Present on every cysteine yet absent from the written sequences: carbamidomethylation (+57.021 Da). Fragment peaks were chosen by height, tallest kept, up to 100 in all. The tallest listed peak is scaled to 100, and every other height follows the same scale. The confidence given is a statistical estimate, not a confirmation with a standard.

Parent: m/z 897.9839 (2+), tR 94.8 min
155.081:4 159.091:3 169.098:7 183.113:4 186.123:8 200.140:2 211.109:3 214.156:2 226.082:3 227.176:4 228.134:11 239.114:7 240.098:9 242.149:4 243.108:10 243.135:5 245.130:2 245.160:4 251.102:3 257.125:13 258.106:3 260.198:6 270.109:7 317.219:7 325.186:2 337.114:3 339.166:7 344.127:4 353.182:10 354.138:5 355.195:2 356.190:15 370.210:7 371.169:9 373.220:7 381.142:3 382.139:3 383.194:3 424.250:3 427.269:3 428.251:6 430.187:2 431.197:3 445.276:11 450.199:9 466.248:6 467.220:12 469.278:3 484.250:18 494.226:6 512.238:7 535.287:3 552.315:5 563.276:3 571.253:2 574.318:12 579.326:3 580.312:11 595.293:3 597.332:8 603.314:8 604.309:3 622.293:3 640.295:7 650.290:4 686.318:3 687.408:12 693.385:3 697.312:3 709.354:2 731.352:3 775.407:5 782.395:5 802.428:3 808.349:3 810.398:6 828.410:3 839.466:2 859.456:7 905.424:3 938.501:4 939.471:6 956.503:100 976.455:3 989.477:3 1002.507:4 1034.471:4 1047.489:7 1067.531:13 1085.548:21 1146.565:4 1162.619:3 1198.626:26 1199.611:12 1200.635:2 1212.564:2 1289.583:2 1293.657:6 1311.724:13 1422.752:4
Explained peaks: 260.198 (y2 +LK) | 317.219 (y3 +G) | 445.276 (y4 +Q) | 574.318 (y5 +E) | 687.408 (y6 +I) | 802.428 (y7 +D) | 859.456 (y8 +G) | 956.503 (y9 +P) | 1085.548 (y10 +E) | 1198.626 (y11 +L) | 1311.724 (y12 +L) | 228.134 (b2 +LN) | 356.190 (b3 +Q) | 484.250 (b4 +Q) | 597.332 (b5 +L) | 839.466 (b7 +LE) | 428.251 (y4-NH3) | 938.501 (y9-H2O) | 939.471 (y9-NH3) | 1067.531 (y10-H2O) | 1422.752 (y13-NH3) | 775.407 (y14-H2O(2+)) | 211.109 (b2-NH3) | 339.166 (b3-NH3) | 466.248 (b4-H2O) | 467.220 (b4-NH3) | 579.326 (b5-H2O) | 580.312 (b5-NH3) | 693.385 (b6-NH3) | 200.140 (a2) | 155.081 (PG internal) | 214.156 (QL-CO internal) | 227.176 (LL internal) | 240.098 (EQ-H2O internal) | 242.149 (QL internal) | 243.108 (NQ internal) | 243.135 (LE internal) | 257.125 (QQ internal) | 258.106 (EQ internal) | 270.109 (PGD internal) | 370.210 (QQL internal) | 371.169 (NQQ internal) | 383.194 (PGDI internal) | 640.295 (PGDIEQ internal)
Putative peptide: LNQQLLEPGDIEQGLK
Confidence in the match: firm, 99%
Elemental formula: C78H131N21O27
Precursor error: +0.5 ppm
Cleavages seen: 13 of 15
Protein: Metalloprotease (Rmet_3453, Q1LHQ1)
Organism: Cupriavidus metallidurans
Measured neutral mass: 1793.953 Da

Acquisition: Organism: Cupriavidus metallidurans CH34. Experimental condition: medium: Tris-buffered mineral salt medium with sodium gluconate. The protease used was trypsin. Instrument: Orbitrap Exploris 480 (fragmentation by HCD).